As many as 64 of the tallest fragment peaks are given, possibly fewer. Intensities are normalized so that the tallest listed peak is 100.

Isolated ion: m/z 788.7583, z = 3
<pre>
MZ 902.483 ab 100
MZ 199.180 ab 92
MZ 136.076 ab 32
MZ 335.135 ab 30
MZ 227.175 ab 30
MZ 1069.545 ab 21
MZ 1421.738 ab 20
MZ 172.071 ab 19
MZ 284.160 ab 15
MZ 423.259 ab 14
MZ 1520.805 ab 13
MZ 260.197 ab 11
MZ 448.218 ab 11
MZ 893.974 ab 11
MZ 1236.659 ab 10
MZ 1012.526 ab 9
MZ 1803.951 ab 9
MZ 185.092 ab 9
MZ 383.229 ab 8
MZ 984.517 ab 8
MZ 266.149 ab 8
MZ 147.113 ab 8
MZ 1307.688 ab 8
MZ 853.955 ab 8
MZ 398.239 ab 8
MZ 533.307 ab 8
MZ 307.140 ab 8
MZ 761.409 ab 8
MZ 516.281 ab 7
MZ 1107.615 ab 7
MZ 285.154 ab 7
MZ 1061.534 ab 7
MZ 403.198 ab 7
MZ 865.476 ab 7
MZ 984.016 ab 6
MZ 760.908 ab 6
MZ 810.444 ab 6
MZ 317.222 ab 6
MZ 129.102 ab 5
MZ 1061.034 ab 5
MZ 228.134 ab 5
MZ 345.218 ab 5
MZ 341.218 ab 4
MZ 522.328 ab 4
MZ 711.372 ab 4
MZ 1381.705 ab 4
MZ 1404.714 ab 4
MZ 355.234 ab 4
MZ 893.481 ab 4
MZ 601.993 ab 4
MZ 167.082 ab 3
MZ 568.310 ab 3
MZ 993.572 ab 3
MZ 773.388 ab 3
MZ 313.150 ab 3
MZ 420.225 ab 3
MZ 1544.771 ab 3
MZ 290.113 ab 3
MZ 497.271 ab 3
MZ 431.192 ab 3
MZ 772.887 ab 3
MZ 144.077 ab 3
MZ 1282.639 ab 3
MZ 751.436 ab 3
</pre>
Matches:
1) LINGYPSVVNAENKNTQVYLK (0.99)
Mods: none
Formula: C106H170N28O33
Error: +1.9 ppm
Intensity explained: 89%
Cleavages seen: 18 of 20
Source protein: PAX3- and PAX7-binding protein 1 (PAXBP1, Q9Y5B6)
Location: 714-734
Organism: Homo sapiens
Precursor neutral mass: 2363.253 Da
Fragment annotation: 129.102 [y1-H2O] | 136.076 [imm Y] | 144.077 [NG-CO internal] | 147.113 [y1] | 167.082 [PS-H2O internal] | 172.071 [NG internal] | 185.092 [PS internal] | 199.180 [a2] | 227.175 [b2] | 228.134 [IN internal] | 260.197 [y2] | 266.149 [PSV-H2O internal] | 284.160 [PSV internal] | 285.154 [ING internal] | 335.135 [NGY internal] | 341.218 [b3] | 383.229 [PSVV internal] | 398.239 [b4] | 423.259 [y3] | 448.218 [INGY internal] | 497.271 [PSVVN internal] | 522.328 [y4] | 568.310 [PSVVNA internal] | 711.372 [y12++] | 751.436 [y6] | 760.908 [y13++] | 761.409 [y13++ isotope] | 810.444 [y14++] | 853.955 [y15++] | 865.476 [y7] | 893.481 [y16-H2O++] | 893.974 [y16-NH3++] | 902.483 [y16++] | 984.016 [y17++] | 984.517 [y17++ isotope] | 993.572 [y8] | 1012.526 [y18++] | 1061.034 [y19-NH3++] | 1061.534 [y19-NH3++ isotope] | 1069.545 [y19++] | 1107.615 [y9] | 1236.659 [y10] | 1307.688 [y11] | 1404.714 [y12-NH3] | 1421.738 [y12] | 1520.805 [y13] | 1803.951 [y16]

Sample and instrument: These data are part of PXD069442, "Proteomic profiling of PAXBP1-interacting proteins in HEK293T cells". Source organism: Homo sapiens. The sample: strain: HEK293T; material: cells; extract: in-gel tryptic digest of gel slices. Digestion was done with trypsin. Which instrument and fragmentation? Orbitrap Fusion and HCD.